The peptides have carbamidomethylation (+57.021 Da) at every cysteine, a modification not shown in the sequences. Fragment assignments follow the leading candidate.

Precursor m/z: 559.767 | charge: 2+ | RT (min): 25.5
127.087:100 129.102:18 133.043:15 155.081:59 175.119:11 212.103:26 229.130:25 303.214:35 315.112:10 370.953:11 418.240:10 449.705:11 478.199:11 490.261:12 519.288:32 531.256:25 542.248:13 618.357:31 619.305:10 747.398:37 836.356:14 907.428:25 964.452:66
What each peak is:
303.214 → y2+ +RK
418.240 → y3+ +D
519.288 → y4+ +T
618.357 → y5+ +V
747.398 → y6+ +E
907.428 → y7+ +C
964.452 → y8+ +G
531.256 → y9++ +P
155.081 → b2+ +GP
212.103 → b3+ +G
129.102 → y1-H2O+
478.199 → b9-NH3++
127.087 → a2+
315.112 → internal PGC
133.043 → Imm-C(cam)
Candidates, best first: {"GPGCEVTDRK": "very high, 99%"}
Mods: only the fixed ones | Chemical formula: C44H75N15O17S | Theoretical neutral mass: 1117.5186 Da | Intensity explained: 82% | Backbone bonds with an ion: 8 of 9 | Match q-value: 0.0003 | Neutral mass: 1117.519 Da | Order not fixed by the main ion series: R9-K10

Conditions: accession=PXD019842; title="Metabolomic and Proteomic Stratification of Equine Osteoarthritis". The origin of the sample is Equus caballus. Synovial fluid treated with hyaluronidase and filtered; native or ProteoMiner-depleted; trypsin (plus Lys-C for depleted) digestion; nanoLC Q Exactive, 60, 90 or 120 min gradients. Experimental condition: material: synovial fluid; extract: ProteoMiner depleted. Peptides were produced with trypsin as the protease. Source instrument: Q Exactive.